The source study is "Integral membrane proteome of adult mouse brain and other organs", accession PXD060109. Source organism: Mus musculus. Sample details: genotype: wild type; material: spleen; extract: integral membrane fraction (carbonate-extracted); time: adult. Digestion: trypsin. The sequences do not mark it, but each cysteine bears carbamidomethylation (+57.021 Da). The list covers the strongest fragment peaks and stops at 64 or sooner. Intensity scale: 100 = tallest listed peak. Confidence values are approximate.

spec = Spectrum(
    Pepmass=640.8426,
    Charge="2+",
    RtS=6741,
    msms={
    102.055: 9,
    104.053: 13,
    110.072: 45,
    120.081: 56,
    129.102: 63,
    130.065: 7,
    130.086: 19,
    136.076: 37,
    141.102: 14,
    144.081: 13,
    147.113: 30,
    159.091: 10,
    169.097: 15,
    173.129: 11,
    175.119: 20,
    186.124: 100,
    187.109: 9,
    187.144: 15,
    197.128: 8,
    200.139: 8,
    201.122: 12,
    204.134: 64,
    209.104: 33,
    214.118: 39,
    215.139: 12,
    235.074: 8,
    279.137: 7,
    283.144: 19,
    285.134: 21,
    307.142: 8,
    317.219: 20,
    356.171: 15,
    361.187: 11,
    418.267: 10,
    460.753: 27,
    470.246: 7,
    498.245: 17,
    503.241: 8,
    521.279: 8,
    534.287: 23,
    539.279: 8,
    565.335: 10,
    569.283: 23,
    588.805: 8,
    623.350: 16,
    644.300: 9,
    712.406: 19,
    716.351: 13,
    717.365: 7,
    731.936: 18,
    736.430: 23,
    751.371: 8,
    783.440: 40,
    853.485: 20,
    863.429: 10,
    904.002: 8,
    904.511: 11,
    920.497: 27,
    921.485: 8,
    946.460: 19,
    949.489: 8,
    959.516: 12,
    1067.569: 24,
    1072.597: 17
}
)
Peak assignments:
- 147.113: y1
- 204.134: y2
- 317.219: y3
- 418.267: y4
- 565.335: y5
- 712.406: y6
- 783.440: y7
- 920.497: y8
- 460.753: y8^2
- 1067.569: y9
- 534.287: y9^2
- 214.118: b2
- 361.187: b3
- 498.245: b4
- 569.283: b5
- 716.351: b6
- 539.279: b9^2
- 129.102: y1-H2O
- 130.086: y1-NH3
- 187.109: y2-NH3
- 946.460: b8-H2O
- 186.124: a2
- 187.144: int(TI-CO)
- 197.128: int(TI-H2O)
- 209.104: int(HA)
- 215.139: int(TI)
- 285.134: int(FH)
- 356.171: int(FHA)
- 503.241: int(FHAF)
- 110.072: Imm-H
- 120.081: Imm-F
Possible identities:
  NVFHAFFTIGK | 0.99
Chemical formula: C63H89N15O14
Calculated monoisotopic mass: 1279.6713 Da
Mass error: -0.5 ppm
Bonds covered: 9 of 10
Source protein: Solute carrier family 25 member 35 (Slc25a35, Q5SWT3)
Position in protein: 45-55
Stretches of unproven order: N1-V2